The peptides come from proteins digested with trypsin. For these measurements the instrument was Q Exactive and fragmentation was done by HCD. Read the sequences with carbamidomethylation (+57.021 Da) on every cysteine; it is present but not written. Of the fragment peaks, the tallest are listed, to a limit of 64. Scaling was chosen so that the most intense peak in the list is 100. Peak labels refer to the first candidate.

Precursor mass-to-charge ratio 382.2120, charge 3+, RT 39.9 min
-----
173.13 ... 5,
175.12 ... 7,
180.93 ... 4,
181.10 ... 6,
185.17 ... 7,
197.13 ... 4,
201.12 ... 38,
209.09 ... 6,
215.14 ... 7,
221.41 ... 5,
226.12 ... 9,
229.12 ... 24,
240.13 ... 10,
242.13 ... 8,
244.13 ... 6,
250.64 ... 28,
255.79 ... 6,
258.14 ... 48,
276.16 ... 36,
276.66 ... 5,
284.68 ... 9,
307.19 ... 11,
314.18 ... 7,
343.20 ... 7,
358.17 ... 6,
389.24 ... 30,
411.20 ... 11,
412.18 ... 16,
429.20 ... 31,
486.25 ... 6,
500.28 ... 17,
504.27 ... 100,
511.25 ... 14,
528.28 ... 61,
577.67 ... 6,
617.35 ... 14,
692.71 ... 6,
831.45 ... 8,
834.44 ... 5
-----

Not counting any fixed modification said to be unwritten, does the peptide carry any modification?
No, none.

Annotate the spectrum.
ID-CO internal at 201.12, ID internal at 229.12, KD internal at 244.13, y2-H2O at 258.14, y2 at 276.16, b3 at 314.18, KDV internal at 343.20, y3 at 389.24, b4-H2O at 411.20, b4-NH3 at 412.18, b4 at 429.20, a5 at 500.28, y4 at 504.27, b5-NH3 at 511.25, b5 at 528.28, y5 at 617.35, y7 at 831.45

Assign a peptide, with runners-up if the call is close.
ANKDVIDIEK
Match probability: 99%
Close rivals: nothing close

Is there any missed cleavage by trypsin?
1 skipped, after K3.

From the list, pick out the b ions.
b3, b4 and b5.

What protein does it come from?
Septum site-determining protein MinD (minD2, O67033), residues 92 to 101.